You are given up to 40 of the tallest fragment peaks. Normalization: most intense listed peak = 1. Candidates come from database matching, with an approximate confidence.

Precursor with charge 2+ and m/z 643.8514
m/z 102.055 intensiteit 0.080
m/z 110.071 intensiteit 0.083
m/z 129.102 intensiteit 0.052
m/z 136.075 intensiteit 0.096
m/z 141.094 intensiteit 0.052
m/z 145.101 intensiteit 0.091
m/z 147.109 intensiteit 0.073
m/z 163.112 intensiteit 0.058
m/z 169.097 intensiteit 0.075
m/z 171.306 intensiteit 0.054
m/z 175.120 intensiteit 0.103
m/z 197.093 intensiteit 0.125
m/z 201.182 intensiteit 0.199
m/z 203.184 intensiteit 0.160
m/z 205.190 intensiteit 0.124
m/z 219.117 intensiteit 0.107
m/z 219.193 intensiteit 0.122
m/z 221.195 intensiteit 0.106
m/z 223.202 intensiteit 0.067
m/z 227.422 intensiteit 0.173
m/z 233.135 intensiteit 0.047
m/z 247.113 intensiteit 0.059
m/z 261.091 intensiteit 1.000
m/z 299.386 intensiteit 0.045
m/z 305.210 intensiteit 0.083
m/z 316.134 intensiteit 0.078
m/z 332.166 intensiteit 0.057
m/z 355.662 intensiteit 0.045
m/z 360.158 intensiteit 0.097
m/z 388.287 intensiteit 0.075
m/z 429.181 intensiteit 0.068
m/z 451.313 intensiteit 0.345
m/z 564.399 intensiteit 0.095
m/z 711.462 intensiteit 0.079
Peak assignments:
ion	m/z
y1 +K(+304.21)	451.31
y2 +L	564.40
y3 +F	711.46
b2 +(+42.01)-AM(+15.99)	261.09
b3 +V	360.16
b2-CH4SO	197.09
b4-H2O	429.18
a3	332.17
imm E	102.06
intact tag	305.21
Candidate sequences:
1) (+42.01)-AM(+15.99)VSEFLK(+304.21) 98%
Mods: acetylation on the N-terminus, oxidation on M2 and an iTRAQ 8-plex tag on K8; Calculated mass: 1285.6895 Da; Error: -1.0 ppm; Explained intensity: 49%; Backbone bonds with an ion: 5 of 7; Observed mass: 1285.688 Da

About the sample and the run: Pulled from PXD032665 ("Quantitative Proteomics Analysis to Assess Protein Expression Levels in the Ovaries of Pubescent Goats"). This one is from Capra hircus. The sample: strain: Anhui white goat; material: ovary; itraq mix: prepubertal and pubertal ovaries. The protease here was trypsin. For these measurements the instrument was Q Exactive HF.